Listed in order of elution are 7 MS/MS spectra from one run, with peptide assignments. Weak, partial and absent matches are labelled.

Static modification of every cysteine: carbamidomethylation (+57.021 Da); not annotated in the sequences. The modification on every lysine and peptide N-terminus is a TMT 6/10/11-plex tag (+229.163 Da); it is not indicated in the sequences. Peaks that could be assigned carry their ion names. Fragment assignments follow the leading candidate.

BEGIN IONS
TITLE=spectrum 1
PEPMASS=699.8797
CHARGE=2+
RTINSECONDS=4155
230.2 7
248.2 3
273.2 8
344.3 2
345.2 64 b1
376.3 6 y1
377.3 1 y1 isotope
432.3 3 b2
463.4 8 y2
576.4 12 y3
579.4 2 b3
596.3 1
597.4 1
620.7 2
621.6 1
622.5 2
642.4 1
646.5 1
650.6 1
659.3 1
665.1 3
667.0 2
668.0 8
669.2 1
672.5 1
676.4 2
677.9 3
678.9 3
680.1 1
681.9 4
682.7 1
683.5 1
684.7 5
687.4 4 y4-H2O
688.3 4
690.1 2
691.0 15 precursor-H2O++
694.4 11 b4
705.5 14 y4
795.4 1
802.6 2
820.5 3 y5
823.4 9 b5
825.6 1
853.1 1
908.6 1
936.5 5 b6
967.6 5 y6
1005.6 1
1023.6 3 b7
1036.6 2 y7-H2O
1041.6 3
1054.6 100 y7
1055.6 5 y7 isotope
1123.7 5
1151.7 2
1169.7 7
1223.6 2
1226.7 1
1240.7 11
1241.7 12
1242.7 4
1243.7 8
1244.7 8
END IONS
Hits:
* N[Deamidated]SFDELSK	98%
Share of listed intensity explained: 65%
Bond coverage: 7 of 7
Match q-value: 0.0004

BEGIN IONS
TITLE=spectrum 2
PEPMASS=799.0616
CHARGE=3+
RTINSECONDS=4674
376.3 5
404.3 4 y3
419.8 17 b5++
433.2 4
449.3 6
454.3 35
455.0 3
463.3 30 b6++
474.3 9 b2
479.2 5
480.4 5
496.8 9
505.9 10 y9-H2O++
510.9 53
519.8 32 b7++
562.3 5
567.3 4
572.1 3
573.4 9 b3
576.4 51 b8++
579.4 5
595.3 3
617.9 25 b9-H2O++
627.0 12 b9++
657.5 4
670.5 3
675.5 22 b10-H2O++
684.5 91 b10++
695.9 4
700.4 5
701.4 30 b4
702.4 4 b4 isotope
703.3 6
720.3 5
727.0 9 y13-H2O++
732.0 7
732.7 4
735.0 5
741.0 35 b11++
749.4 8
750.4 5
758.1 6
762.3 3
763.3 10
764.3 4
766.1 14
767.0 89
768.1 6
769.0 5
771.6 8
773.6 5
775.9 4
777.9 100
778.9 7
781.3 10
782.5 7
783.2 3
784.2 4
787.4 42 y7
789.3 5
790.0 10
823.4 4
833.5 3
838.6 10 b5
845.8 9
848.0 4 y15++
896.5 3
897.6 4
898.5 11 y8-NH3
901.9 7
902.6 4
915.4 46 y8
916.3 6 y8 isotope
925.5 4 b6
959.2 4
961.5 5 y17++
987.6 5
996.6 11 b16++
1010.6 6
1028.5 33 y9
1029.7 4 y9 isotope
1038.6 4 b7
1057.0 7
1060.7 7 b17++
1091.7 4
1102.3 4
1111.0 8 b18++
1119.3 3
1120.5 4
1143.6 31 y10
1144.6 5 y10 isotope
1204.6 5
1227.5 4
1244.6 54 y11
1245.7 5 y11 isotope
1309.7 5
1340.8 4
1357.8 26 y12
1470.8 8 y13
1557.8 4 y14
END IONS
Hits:
* EDVQHSIITDLQNGN[Ammonia-loss]DQTR	35%
* EDVQHSIITDLQN[Ammonia-loss]GNDQTR	35%
* another sequence or form	30%
Positional isomers that this scan does not fully resolve.

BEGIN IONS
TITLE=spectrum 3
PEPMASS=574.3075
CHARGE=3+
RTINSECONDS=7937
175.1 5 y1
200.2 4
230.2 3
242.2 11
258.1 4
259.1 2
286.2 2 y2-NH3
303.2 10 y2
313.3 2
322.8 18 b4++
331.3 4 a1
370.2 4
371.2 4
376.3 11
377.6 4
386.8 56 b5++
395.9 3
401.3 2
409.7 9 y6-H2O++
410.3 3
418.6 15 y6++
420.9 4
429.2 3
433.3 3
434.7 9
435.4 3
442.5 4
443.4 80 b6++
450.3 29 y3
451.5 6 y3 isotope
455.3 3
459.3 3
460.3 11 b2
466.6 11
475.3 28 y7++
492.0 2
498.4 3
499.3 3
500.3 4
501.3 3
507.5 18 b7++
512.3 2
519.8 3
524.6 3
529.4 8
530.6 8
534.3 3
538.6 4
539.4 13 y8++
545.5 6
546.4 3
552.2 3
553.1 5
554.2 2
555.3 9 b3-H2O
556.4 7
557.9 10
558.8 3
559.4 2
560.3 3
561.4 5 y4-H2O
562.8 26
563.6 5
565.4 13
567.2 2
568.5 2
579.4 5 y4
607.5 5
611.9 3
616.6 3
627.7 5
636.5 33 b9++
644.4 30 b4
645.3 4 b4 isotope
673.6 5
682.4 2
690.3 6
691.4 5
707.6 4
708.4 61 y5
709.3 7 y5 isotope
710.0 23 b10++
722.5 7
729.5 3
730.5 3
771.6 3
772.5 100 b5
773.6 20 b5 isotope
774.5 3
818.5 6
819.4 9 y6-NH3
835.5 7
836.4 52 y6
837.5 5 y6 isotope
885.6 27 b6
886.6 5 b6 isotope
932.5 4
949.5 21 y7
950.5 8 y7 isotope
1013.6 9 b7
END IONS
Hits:
* ETLAQLQQ[Deamidated]EFQR	99%
Share of listed intensity explained: 70%
Bond coverage: 9 of 11
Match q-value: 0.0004

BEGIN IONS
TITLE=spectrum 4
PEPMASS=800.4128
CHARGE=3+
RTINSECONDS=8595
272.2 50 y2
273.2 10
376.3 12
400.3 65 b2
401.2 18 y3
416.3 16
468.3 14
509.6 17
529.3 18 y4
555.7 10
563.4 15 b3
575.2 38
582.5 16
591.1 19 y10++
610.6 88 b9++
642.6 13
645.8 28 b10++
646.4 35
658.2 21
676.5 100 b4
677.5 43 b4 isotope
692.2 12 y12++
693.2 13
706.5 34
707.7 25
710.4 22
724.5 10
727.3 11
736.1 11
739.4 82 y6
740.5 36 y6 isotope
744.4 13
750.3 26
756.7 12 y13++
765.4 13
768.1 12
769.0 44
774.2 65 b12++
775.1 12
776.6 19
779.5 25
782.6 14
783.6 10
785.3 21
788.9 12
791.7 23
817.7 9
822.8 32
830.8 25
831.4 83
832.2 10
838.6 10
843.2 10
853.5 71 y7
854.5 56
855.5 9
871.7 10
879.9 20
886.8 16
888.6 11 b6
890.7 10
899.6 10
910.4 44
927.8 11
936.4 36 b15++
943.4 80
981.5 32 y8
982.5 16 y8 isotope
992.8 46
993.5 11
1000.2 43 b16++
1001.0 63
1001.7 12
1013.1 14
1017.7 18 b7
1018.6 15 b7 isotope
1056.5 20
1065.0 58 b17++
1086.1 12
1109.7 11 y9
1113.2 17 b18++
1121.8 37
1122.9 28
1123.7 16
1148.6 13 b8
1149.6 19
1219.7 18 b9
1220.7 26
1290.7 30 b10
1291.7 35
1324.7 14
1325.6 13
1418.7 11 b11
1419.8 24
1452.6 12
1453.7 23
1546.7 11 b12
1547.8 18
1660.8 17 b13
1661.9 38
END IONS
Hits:
* VAYIPDEMAAQQNPLQQ[Deamidated]PR	85%
* VAYIPDEMAAQQNPLQ[Deamidated]QPR	10%
Positional isomers that this scan does not fully resolve.
Share of listed intensity explained: 42%
Bond coverage: 15 of 18
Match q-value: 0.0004

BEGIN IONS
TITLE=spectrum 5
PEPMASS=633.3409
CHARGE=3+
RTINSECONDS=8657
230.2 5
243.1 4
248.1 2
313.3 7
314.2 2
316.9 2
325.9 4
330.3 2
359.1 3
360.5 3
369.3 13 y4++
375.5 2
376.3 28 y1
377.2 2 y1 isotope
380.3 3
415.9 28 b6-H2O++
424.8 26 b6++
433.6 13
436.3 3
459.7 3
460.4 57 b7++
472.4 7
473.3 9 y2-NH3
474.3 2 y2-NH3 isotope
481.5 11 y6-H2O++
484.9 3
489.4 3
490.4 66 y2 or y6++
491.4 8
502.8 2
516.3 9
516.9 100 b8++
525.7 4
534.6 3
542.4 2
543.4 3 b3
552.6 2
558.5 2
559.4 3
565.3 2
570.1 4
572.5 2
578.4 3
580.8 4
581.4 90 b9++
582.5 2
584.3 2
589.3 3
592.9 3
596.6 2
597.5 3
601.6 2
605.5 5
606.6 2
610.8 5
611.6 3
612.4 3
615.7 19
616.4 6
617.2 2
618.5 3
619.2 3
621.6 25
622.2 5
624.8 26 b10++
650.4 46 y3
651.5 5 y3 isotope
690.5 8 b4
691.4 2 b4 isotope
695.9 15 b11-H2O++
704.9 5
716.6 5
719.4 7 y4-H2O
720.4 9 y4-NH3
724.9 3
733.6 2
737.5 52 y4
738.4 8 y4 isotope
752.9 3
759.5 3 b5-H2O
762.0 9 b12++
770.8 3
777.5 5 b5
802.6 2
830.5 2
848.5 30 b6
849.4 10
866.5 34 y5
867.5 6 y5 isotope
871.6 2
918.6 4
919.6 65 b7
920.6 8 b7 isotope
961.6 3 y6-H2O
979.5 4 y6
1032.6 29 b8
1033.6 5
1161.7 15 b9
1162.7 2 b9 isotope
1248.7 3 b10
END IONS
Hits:
* LQ[Deamidated]AFSAAIESCNK	95%
Share of listed intensity explained: 76%
Bond coverage: 9 of 12
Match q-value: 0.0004

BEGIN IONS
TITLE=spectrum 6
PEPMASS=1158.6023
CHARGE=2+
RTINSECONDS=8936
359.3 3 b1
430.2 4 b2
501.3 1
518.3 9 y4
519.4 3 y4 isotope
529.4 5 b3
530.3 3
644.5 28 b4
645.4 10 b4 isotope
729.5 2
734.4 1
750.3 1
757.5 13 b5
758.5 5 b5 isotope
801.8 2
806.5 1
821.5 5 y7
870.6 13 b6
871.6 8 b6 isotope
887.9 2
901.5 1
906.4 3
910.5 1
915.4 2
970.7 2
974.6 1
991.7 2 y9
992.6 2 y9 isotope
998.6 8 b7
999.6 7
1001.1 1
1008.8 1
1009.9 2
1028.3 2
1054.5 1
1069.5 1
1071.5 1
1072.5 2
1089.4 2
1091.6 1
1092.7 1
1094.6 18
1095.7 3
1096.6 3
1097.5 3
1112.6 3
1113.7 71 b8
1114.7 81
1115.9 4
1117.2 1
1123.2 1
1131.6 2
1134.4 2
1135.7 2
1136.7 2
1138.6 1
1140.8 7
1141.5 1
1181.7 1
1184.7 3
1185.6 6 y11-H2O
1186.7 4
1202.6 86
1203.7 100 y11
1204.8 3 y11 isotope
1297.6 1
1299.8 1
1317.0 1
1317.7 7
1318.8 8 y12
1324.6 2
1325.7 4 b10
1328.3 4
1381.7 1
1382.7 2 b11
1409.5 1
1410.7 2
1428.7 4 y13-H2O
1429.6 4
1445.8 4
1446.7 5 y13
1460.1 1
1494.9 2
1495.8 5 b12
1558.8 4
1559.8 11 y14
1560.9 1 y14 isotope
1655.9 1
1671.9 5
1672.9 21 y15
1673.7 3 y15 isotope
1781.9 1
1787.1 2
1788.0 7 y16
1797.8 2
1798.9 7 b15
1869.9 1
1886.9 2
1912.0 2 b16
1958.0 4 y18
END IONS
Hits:
* EAVDLLQDPN[Deamidated]GLSTDITER	80%
* EAVDLLQ[Deamidated]DPNGLSTDITER	10%

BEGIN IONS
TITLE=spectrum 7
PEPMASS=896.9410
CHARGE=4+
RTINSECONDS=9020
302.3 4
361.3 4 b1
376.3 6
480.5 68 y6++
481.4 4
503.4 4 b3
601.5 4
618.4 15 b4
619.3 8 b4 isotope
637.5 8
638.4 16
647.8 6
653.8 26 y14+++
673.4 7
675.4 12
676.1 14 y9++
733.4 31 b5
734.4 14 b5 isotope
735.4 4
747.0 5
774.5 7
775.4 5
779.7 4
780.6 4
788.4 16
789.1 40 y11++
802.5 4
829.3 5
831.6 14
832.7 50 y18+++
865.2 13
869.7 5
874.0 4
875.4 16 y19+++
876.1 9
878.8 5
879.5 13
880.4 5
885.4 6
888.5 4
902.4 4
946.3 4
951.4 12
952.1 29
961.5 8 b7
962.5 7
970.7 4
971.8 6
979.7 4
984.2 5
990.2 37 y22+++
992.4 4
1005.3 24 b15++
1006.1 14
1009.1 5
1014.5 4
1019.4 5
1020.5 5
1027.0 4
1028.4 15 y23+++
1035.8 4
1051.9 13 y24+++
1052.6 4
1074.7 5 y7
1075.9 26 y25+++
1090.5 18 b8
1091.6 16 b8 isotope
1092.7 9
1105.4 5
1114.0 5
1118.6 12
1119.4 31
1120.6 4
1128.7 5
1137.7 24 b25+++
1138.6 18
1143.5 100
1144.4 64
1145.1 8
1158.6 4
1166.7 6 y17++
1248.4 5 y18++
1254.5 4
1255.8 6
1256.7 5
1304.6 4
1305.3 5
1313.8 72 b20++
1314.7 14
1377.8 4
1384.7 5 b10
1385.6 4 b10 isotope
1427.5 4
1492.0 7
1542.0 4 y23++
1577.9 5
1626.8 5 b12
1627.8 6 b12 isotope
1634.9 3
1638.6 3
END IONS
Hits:
* MAADDVEEYMIERPEPEFQ[Deamidated]DLNEKAR	40%
* MAADDVEEYMIERPEPEFQDLNEKAR picked at isotope +1	10%
* another sequence or form	50%

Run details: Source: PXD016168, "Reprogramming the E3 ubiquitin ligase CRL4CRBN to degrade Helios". Source organism: Homo sapiens. The sample: run type: fraction series; strain: Jurkat; material: cells; health: T-cell acute lymphoblastic leukemia cell line; time: 4 hours; tmt channels: vehicle (DMSO) x3, ALV1 1 µM, ALV2 1 µM; fraction: 22. Digestion was done with trypsin. Fragment spectra were generated by CID and measured on Orbitrap Fusion Lumos. MS2 resolution: low (0.5 m/z tolerance).